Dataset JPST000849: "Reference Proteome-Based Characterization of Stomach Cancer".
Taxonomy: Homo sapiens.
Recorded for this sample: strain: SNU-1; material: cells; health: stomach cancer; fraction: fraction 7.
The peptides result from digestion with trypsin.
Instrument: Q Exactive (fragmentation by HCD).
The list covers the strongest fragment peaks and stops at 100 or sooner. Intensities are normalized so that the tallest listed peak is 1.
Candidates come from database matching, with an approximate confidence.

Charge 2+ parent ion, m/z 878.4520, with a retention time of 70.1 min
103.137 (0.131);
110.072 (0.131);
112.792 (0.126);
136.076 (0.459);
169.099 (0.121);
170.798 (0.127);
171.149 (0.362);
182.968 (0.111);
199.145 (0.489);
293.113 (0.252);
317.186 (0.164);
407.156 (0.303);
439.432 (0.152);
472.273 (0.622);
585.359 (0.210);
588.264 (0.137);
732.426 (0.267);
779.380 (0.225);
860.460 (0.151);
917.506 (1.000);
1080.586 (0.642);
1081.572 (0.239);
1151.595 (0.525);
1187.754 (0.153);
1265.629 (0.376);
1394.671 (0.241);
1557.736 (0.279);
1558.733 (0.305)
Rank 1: VVYENAYGQFIGPHR[+6.0201]
Conf.: near certain, 99%
Molecular formula: C75[13C]6H116N22O22 | Calculated monoisotopic mass: 1754.8836 Da | Share of listed intensity explained: 82% | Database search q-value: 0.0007 | Observed mass: 1754.889 Da | Stretches of unproven order: G8-Q9, G12-R15
Annotation:
472.273  y(4)
585.359  y(5)
732.426  y(6)
917.506  y(8)
1080.586  y(9)
1151.595  y(10)
1265.629  y(11)
1394.671  y(12)
1557.736  y(13)
779.380  y(13)^2+
199.145  b(2)
588.264  b(5)-NH3
1558.733  b(14)-NH3
171.149  a(2)
293.113  int(YE)
407.156  int(YEN)
110.072  immonium H
136.076  immonium Y